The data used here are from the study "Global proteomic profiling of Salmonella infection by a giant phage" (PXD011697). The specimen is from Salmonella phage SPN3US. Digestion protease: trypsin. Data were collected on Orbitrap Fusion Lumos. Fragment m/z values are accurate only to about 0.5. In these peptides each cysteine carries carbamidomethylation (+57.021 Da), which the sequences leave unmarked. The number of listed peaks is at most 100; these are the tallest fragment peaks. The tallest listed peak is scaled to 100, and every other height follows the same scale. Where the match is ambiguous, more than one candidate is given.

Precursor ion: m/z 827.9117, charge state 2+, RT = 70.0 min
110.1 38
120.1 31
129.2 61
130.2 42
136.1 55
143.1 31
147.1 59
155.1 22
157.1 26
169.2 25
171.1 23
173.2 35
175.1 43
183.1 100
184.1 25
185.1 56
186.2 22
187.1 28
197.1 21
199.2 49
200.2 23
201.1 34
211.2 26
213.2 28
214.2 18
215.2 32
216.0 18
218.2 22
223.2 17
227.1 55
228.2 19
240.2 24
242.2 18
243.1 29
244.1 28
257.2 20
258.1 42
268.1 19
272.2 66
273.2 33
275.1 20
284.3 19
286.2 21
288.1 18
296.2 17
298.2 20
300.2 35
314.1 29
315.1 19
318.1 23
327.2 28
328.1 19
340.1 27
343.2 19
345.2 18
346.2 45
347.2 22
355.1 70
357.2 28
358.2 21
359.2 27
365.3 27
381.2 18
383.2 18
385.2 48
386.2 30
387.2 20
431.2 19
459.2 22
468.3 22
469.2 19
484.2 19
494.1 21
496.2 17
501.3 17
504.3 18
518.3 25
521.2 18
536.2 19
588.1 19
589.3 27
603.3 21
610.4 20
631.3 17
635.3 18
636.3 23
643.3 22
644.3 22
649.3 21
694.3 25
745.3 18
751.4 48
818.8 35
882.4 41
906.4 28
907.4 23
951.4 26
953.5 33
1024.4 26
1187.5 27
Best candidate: IPEQYAAMGSLEFAK (confidence 0.99)
PTMs: none | Calculated mass: 1653.8072 Da | Matched intensity: 26% | Bond coverage: 12 of 14 | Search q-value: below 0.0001 | Measured neutral mass: 1653.809 Da
Assignments:
m/z 120.1: imm F
m/z 129.2: y1-H2O+
m/z 136.1: imm Y
m/z 147.1: y1+
m/z 183.1: a2+
m/z 211.2: b2+
m/z 218.2: y2+
m/z 340.1: b3+
m/z 365.3: y3+
m/z 468.3: b4+
m/z 494.1: y4+
m/z 589.3: y5-H2O+
m/z 603.3: a5+
m/z 631.3: b5+
m/z 694.3: y6+
m/z 751.4: y7+
m/z 818.8: parent-H2O++
m/z 882.4: y8+
m/z 953.5: y9+
m/z 1024.4: y10+
m/z 1187.5: y11+